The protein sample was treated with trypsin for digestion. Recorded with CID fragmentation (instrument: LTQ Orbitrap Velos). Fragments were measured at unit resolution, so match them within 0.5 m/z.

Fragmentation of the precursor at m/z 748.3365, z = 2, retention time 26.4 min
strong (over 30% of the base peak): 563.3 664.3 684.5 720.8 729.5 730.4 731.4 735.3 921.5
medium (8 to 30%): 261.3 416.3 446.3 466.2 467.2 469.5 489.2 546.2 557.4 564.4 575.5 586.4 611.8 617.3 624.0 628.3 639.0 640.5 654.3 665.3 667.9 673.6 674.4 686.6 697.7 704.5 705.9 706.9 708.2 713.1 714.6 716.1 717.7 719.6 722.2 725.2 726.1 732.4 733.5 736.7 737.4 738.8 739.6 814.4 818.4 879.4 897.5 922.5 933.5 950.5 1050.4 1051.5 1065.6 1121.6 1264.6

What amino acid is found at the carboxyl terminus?
That is arginine (R).

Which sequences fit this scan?
TSADAEGEATPAYGR (prob. 0.99)

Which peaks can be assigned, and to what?
446.3 is b5, 466.2 is y4, 546.2 is y5-NH3, 563.3 is y5, 564.4 is y5 13C, 654.3 is y13(2+), 664.3 is y6, 665.3 is y6 13C, 735.3 is y7, 739.6 is precursor-H2O(2+), 814.4 is b9-H2O, 921.5 is y9, 922.5 is y9 13C, 933.5 is b10, 1050.4 is y10, 1121.6 is y11, 1264.6 is b13

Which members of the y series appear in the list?
y4, y5, y6, y7, y9, y10, y11 and y13.

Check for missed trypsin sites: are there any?
No missed sites.